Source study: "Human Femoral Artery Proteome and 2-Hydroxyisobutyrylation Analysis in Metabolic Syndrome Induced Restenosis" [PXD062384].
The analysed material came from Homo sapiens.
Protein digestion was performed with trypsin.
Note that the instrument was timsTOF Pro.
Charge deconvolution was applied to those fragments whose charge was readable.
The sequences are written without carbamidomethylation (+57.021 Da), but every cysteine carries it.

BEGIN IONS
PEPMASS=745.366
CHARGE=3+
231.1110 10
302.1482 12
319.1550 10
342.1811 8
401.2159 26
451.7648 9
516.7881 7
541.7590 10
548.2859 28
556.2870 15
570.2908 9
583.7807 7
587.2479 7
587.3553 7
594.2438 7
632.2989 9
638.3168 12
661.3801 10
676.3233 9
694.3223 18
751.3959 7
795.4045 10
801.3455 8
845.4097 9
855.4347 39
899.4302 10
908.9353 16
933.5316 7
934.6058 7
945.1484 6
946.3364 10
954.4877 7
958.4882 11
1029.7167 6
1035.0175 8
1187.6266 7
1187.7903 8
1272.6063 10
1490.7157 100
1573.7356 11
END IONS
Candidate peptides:
- [Delta:H(2)C(2)]-FGAVFLWDSGSSVGEITGHNK, highly likely, 85%
Calculated monoisotopic mass: 2233.0804 Da; Cleavages seen: 10 of 20; Taxon: Homo sapiens; Neutral mass: 2233.076 Da; Residues whose order the peaks leave open: F1-G2, S9-S12, G14-I16, T17-K21
Fragment matches:
- 231.11: b2
- 302.15: b3
- 401.22: b4
- 548.29: b5
- 556.29: y5
- 661.38: b6
- 694.32: y14++
- 855.43: y8
- 908.94: y17-NH3++
- 954.49: y9
- 1272.61: y13
- 1573.74: y15